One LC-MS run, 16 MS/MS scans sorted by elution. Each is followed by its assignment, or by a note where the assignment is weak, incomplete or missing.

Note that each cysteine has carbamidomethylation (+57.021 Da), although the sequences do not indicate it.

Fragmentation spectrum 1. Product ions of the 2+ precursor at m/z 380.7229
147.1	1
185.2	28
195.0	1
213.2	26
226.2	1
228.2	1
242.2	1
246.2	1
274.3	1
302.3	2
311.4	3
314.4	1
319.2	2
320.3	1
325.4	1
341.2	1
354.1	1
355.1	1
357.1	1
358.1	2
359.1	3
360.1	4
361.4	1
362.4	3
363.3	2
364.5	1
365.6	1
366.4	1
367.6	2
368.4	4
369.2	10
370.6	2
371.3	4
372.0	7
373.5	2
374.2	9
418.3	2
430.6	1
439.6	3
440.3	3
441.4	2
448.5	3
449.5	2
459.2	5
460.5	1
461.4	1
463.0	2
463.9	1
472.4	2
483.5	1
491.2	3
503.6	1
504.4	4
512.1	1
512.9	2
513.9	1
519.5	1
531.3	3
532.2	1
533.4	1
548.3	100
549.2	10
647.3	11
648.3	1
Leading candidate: IVGNMVK (confidence 95%)
Assigned peaks: y5+ 548.3, a2+ 185.2, b2+ 213.2, y6+ 647.3, y5+ isotope 549.2, y3-NH3+ 360.1, y3-H2O+ 359.1, y4+ 491.2, y5-NH3+ 531.3, y6+ isotope 648.3

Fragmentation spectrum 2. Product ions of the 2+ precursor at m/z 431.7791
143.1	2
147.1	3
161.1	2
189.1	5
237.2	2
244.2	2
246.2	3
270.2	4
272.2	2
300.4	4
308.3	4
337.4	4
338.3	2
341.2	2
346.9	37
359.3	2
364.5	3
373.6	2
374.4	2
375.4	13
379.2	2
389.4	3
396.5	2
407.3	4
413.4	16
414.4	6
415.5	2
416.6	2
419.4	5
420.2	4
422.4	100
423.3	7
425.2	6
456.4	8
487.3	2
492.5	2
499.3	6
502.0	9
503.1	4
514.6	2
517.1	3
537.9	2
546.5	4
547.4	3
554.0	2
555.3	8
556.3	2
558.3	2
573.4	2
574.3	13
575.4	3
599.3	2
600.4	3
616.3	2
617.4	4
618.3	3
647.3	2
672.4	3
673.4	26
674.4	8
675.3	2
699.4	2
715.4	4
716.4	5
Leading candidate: LGHVPIVK (confidence 99%)
Assigned peaks: prec-H2O++ 422.4, y6++ 346.9, y7++ 375.4, y4+ 456.4, y5+ 555.3, b7+ 716.4, b6+ 617.4, b3+ 308.3, b4+ 407.3, y1+ 147.1, y2+ 246.2, b6-H2O+ 599.3, y3+ 359.3, y5+ isotope 556.3

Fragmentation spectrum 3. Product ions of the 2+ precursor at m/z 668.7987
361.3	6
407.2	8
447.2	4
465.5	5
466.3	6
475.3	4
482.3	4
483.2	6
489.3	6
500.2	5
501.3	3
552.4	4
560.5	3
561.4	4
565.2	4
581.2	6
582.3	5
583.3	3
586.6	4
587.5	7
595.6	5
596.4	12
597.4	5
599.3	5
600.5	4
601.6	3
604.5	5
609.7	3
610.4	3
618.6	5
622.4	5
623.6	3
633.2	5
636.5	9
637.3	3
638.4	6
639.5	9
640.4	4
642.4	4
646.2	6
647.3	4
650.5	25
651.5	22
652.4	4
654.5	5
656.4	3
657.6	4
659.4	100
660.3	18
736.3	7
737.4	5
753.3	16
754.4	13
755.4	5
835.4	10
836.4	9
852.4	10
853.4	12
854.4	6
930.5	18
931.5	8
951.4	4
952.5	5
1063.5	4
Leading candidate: M[Oxidation]SGDPGECIVQK (confidence 80%); something unlisted (confidence 20%)
Assigned peaks: prec-H2O++ 659.4, y8+ 930.5, b4+ 407.2, y8+ isotope 931.5

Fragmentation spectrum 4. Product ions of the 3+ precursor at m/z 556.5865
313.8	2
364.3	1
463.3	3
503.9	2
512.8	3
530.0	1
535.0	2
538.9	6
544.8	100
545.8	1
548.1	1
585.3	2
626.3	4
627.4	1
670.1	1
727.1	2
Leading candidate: ESLDRPDAGTYQCR (confidence 90%)
Assigned peaks: y4+ 626.3, b10-H2O++ 512.8, y3+ 463.3, y4+ isotope 627.4

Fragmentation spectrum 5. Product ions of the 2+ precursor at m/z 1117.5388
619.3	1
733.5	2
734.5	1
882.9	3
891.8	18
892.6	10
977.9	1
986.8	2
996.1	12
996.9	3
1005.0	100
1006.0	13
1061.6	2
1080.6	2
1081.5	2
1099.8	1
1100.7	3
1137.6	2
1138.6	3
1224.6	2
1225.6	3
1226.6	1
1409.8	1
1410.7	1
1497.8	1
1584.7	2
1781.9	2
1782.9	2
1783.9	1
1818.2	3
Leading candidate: LLPEPTSSGQSGPSYNTQSQR (confidence 90%)
Assigned peaks: y17++ 891.8, y11+ 1224.6, y6+ 733.5, y5+ 619.3, y6+ isotope 734.5

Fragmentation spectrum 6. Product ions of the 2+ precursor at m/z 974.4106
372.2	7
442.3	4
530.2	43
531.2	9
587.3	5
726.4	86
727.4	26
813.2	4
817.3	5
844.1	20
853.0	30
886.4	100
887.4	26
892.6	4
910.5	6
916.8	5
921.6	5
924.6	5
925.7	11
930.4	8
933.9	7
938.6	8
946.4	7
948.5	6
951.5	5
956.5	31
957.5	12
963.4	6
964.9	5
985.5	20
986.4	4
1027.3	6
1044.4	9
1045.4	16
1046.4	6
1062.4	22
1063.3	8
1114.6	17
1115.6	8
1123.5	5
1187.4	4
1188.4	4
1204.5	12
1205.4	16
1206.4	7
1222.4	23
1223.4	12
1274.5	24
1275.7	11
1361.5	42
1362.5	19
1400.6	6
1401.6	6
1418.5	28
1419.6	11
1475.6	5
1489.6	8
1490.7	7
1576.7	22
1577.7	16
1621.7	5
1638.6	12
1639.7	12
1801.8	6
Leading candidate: NEQSQSCEVCPVGYYK (confidence 99%)
Assigned peaks: y7+ 886.4, y6+ 726.4, y4+ 530.2, y11+ 1361.5, y14++ 853.0, b12+ 1418.5, y6+ isotope 727.4, y7+ isotope 887.4, y10+ 1274.5, b10+ 1222.4, b9+ 1062.4, y13+ 1576.7, y8+ 985.5, y11+ isotope 1362.5, y9+ 1114.6, b10-NH3+ 1205.4, y13+ isotope 1577.7, b9-NH3+ 1045.4, b14+ isotope 1639.7, b10-H2O+ 1204.5, b14+ 1638.6, b10+ isotope 1223.4, y10+ isotope 1275.7, b12+ isotope 1419.6, b9-H2O+ 1044.4, y4+ isotope 531.2, y12+ 1489.6, b9+ isotope 1063.3, y9+ isotope 1115.6, y12+ isotope 1490.7, b8-NH3+ 946.4, b10-NH3+ isotope 1206.4, b3+ 372.2, b12-H2O+ 1400.6, b15+ 1801.8, b9-NH3+ isotope 1046.4, b8+ 963.4, b7-NH3+ 817.3, b13+ 1475.6, b14-NH3+ 1621.7, b5+ 587.3, y8+ isotope 986.4

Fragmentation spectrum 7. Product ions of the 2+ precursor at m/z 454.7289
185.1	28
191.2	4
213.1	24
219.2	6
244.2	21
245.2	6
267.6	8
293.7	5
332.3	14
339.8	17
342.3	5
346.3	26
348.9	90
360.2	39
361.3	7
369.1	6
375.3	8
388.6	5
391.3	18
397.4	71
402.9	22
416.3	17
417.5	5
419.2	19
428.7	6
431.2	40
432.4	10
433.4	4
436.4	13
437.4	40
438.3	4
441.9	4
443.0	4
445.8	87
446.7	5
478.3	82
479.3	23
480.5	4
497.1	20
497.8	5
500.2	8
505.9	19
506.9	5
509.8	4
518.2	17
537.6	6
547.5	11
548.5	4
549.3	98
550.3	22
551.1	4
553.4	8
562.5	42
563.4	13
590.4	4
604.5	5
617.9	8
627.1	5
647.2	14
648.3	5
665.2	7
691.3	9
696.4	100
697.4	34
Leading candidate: DPFASFPK (confidence 99%)
Assigned peaks: y6+ 696.4, y5+ 549.3, y6++ 348.9, prec-H2O++ 445.8, y4+ 478.3, y7++ 397.4, b4+ 431.2, b3+ 360.2, y6+ isotope 697.4, a2+ 185.1, b2+ 213.1, y4+ isotope 479.3, y5+ isotope 550.3, y2+ 244.2, y3+ 391.3, b5+ 518.2, a3+ 332.3, b6-H2O+ 647.2, b4+ isotope 432.4, b5-H2O+ 500.2, b3+ isotope 361.3, b6+ 665.2, b3-H2O+ 342.3, b6-H2O+ isotope 648.3

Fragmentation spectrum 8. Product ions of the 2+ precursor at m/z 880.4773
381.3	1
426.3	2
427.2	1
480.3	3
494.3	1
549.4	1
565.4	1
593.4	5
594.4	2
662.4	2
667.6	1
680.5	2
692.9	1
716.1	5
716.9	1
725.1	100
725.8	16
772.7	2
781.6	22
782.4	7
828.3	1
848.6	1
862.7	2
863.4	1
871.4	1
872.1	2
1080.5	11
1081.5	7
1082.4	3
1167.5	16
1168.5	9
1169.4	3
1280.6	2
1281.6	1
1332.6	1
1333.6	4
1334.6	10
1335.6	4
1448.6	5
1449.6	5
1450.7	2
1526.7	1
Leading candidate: VVLPALSPTM[Oxidation]ETGTISK (confidence 90%)
Assigned peaks: y14++ 725.1, y15++ 781.6, y11+ 1167.5, y10+ 1080.5, y13-NH3+ 1334.6, y11+ isotope 1168.5, y10+ isotope 1081.5, b6+ 593.4, y14+ 1448.6, y14+ isotope 1449.6, y13-H2O+ 1333.6, y13-NH3+ isotope 1335.6, b5+ 480.3, b7+ 680.5, y12+ 1280.6, b6+ isotope 594.4, b7-H2O+ 662.4, b15+ 1526.7, y12+ isotope 1281.6

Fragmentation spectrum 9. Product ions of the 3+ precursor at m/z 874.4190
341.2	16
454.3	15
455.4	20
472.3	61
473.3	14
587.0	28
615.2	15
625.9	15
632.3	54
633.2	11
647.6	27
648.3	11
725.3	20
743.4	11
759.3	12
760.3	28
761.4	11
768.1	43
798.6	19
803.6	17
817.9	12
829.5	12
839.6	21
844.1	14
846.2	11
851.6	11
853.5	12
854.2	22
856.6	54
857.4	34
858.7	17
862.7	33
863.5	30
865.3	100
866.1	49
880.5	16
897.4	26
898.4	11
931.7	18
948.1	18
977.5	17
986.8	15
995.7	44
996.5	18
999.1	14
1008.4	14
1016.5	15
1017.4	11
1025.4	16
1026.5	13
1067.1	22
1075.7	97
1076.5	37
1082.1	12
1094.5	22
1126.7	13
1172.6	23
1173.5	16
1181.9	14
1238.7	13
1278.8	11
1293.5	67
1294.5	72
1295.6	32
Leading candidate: AALNQQTAVQFAQYAQQQCPNNK (confidence 99%)
Assigned peaks: b19++ 1075.7, y4+ 472.3, y5+ 632.3, b18++ 995.7, b14++ 768.1, y14++ 862.7, b11++ 587.0, y6+ 760.3, b9+ 897.4, b11+ 1172.6, y12++ 725.3, y16++ 948.1, b17++ 931.7, b15++ 803.6, b11+ isotope 1173.5, y5-NH3+ 615.2, y8+ 1016.5, y10++ 625.9, y4+ isotope 473.3, y19++ 1126.7, y6+ isotope 761.4, y8+ isotope 1017.4, b9+ isotope 898.4, y5+ isotope 633.2

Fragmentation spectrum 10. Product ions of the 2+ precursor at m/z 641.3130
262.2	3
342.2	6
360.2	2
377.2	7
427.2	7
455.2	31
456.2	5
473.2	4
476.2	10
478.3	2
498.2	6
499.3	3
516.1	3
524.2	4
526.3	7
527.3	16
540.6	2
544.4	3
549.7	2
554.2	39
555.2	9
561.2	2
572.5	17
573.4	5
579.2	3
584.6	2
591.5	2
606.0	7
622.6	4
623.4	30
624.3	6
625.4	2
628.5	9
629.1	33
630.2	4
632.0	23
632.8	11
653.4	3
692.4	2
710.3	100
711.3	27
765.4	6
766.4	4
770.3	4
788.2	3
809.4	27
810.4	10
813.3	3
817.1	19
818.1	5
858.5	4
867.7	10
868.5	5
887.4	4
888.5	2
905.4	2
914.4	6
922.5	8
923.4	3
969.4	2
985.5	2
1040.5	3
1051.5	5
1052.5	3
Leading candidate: ETELVSFVDDK (confidence 99%)
Assigned peaks: y6+ 710.3, b5-H2O+ 554.2, b4-H2O+ 455.2, y5+ 623.4, y7+ 809.4, y6+ isotope 711.3, b5+ 572.5, y4+ 476.2, y7+ isotope 810.4, b5-H2O+ isotope 555.2, y8+ 922.5, y3+ 377.2, y9++ 526.3, b3-H2O+ 342.2, y5+ isotope 624.3, b5+ isotope 573.4, y9+ 1051.5, b4-H2O+ isotope 456.2, b8-H2O+ 887.4, b4+ 473.2, y8+ isotope 923.4, y2+ 262.2, y9+ isotope 1052.5, y6-H2O+ 692.4, b8-H2O+ isotope 888.5

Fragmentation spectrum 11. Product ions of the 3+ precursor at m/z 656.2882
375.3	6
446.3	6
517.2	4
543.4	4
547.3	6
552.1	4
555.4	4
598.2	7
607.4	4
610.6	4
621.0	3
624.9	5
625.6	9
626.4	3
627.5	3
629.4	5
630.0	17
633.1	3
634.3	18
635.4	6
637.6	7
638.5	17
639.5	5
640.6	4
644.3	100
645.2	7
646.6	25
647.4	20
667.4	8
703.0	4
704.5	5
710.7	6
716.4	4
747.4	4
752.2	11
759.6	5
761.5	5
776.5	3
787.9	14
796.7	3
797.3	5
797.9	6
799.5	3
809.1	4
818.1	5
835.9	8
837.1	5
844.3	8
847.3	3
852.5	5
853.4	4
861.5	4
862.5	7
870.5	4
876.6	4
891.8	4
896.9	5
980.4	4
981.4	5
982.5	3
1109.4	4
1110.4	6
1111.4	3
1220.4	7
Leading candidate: NEAAMQAMDEELSTAEAR (confidence 90%)
Assigned peaks: y6+ 634.3, b15-H2O++ 787.9, b14-H2O++ 752.2, b12++ 667.4, y16++ 862.5, b11+ 1220.4, y5+ 547.3, y6+ isotope 635.4, y4+ 446.3, y3+ 375.3, b5+ 517.2, y7+ 747.4, b7+ 716.4, b8+ 847.3

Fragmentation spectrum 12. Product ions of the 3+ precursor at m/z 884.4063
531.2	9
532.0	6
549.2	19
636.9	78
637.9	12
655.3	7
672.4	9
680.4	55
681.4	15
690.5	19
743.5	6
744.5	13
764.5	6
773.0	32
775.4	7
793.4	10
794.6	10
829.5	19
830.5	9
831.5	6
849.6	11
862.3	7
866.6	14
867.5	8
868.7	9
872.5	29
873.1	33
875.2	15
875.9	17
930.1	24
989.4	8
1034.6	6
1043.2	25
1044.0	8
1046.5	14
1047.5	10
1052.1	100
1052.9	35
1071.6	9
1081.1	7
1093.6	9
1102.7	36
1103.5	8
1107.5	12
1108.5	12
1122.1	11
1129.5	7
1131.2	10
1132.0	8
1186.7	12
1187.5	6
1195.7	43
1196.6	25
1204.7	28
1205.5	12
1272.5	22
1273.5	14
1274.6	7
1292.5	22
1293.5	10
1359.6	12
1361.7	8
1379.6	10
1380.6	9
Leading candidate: ATFQTPFSNLGQSPEGCSSYTFPK (confidence 90%)
Assigned peaks: y19++ 1052.1, y11++ 636.9, y12++ 680.4, b22-H2O++ 1195.7, y20++ 1102.7, y14++ 773.0, b22++ 1204.7, y17++ 930.1, b12+ 1292.5, y11+ 1272.5, b13++ 690.5, y7+ or y15++ 829.5, b5+ 549.2, y9+ 1046.5, y11+ isotope 1273.5, y13++ 744.5, y12+ 1359.6, b10+ 1107.5, b21-H2O++ 1122.1, b21++ 1131.2, y9+ isotope 1047.5, b12+ isotope 1293.5, b15-H2O++ 794.6, b7+ 793.4, b13+ 1379.6, b20-H2O++ 1071.6, y20-H2O++ 1093.6, b13+ isotope 1380.6, b5-H2O+ 531.2, b13-H2O+ 1361.7, y8+ 989.4, b7-H2O+ 775.4, y5+ 655.3, b8-H2O+ 862.3

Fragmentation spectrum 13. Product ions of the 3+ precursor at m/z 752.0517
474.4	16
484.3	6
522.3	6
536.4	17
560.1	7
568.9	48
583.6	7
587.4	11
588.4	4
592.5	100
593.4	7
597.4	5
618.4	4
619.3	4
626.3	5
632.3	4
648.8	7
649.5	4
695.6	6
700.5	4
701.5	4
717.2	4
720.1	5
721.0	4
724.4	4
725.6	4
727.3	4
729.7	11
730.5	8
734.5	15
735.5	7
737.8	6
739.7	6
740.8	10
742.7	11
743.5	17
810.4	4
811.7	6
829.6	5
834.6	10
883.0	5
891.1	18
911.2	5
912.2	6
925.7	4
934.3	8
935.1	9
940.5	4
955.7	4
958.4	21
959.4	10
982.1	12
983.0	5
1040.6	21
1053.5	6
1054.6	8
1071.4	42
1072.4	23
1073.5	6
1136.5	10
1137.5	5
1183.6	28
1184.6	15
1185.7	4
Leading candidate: CLAASEDPNIPQEEIISIVR (confidence 90%)
Assigned peaks: y10++ 592.5, b10+ 1071.4, y10+ 1183.6, b10+ isotope 1072.4, b9+ 958.4, b19++ 1040.6, b16++ 891.1, b10++ 536.4, y4+ 474.4, y10+ isotope 1184.6, b18-H2O++ or y18-H2O++ 982.1, y5+ 587.4, b9+ isotope 959.4, b15++ 834.6, b17++ 934.3, y7+ 829.6, b6+ 632.3, y5+ isotope 588.4, y6+ 700.5

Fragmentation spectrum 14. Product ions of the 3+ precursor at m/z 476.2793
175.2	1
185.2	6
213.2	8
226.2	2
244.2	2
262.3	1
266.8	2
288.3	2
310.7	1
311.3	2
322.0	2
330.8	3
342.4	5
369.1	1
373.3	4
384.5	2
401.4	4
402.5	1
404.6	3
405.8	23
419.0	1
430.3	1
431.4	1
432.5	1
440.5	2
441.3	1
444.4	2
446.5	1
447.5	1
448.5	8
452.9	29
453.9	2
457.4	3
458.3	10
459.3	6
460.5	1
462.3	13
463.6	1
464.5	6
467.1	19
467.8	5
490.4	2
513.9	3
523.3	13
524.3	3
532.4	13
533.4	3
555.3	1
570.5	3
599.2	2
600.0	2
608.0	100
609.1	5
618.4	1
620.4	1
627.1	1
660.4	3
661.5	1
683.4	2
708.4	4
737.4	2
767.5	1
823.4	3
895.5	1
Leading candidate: LVPNVPFQMLLR (confidence 99%)
Assigned peaks: y10++ 608.0, y7++ 452.9, b5+ 523.3, y4+ 532.4, b8++ 448.5, b2+ 213.2, a2+ 185.2, y3+ 401.4, y5+ 660.4, b5+ isotope 524.3, y5++ 330.8, y4+ isotope 533.4, b9++ 513.9, b10++ 570.5, y2+ 288.3, y5+ isotope 661.5, y3+ isotope 402.5

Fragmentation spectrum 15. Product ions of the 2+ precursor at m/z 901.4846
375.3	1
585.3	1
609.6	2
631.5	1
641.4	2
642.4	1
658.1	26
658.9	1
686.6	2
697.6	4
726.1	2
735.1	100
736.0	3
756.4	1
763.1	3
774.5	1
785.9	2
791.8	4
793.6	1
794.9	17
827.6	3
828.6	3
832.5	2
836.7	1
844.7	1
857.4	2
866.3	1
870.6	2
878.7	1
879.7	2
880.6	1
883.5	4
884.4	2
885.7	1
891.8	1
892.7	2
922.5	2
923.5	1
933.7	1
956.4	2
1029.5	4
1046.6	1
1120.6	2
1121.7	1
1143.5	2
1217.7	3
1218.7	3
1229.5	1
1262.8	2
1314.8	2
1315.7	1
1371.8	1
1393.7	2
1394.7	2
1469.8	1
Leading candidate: YGIPGPPPTPFFGVSLR (confidence 99%)
Assigned peaks: y14++ 735.1, y12++ 658.1, y15++ 791.8, y11+ 1217.7, y11+ isotope 1218.7, y11++ 609.6, y8+ 922.5, y8+ isotope 923.5

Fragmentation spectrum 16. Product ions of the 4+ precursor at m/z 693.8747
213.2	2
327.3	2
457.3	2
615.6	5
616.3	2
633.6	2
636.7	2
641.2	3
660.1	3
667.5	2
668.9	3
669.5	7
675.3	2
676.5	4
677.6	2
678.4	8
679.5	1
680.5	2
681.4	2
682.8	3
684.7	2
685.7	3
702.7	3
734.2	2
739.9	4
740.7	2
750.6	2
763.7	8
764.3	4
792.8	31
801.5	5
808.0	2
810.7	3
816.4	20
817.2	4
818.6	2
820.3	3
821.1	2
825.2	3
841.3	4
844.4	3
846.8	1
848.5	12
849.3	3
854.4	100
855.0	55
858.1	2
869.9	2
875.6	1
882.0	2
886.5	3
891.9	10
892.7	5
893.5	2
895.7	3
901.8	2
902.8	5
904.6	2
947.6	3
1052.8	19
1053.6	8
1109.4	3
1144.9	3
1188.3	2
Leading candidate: VLNASALPLLGHLHPEFTQIMDEVK (confidence 90%)
Assigned peaks: y23+++ 854.4, y21+++ 792.8, y22+++ 816.4, y18++ 1052.8, y23-H2O+++ or y23-NH3+++ 848.5, y24+++ 891.9, y20+++ 763.7, b7+ 669.5, y11++ 668.9, y7-H2O+ 844.4, y21++ 1188.3

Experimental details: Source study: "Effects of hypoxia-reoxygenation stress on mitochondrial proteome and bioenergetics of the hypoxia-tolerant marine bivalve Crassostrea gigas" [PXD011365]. The sample is from Magallana gigas. Conditions of this sample: material: gill mitochondria; extract: phosphoprotein-enriched mitochondrial proteins. Proteolysis was carried out with trypsin. Fragmentation was carried out by CID. Fragments were measured at unit resolution, so match them within 0.5 m/z.